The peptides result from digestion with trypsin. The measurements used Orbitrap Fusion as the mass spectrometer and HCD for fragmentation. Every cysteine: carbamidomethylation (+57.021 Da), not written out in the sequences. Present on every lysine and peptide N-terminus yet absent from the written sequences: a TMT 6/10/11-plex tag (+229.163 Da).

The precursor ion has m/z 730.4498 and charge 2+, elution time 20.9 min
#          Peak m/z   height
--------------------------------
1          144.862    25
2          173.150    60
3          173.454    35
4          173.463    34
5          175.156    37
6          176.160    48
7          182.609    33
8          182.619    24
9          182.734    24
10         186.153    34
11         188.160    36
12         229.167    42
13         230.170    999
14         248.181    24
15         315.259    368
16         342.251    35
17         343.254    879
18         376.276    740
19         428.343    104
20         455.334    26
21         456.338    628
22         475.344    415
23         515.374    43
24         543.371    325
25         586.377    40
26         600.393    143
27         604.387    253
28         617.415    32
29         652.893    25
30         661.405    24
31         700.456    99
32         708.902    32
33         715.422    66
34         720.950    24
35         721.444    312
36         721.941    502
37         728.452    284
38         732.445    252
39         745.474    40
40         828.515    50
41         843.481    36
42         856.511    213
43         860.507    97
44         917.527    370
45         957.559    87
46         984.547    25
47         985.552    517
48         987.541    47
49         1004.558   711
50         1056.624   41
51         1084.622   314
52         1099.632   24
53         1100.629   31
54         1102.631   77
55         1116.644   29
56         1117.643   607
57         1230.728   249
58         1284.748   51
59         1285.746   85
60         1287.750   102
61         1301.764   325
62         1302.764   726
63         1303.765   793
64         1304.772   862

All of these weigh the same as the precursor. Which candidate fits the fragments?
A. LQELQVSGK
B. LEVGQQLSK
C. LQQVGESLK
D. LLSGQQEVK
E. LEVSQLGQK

The answer is D, LLSGQQEVK. Per candidate, the matched b and y ions number 4 for A, 4 for B, 4 for C, 16 for D and 4 for E.

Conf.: almost certain
Peak assignments: 230.170 intact tag, 315.259 a1+, 343.254 b1+, 376.276 y1+, 428.343 a2+, 456.338 b2+, 475.344 y2+, 515.374 a3+, 543.371 b3+, 586.377 y3-H2O+, 600.393 b4+, 604.387 y3+, 700.456 a5+, 715.422 y4-NH3+, 721.444 precursor-H2O++, 721.941 precursor-NH3++, 728.452 b5+, 732.445 y4+, 828.515 a6+, 843.481 y5-NH3+, 856.511 b6+, 860.507 y5+, 917.527 y6+, 957.559 a7+, 985.552 b7+, 987.541 y7-NH3+, 1004.558 y7+, 1056.624 a8+, 1084.622 b8+, 1099.632 y8-H2O+, 1100.629 y8-H2O+ iso1, 1117.643 y8+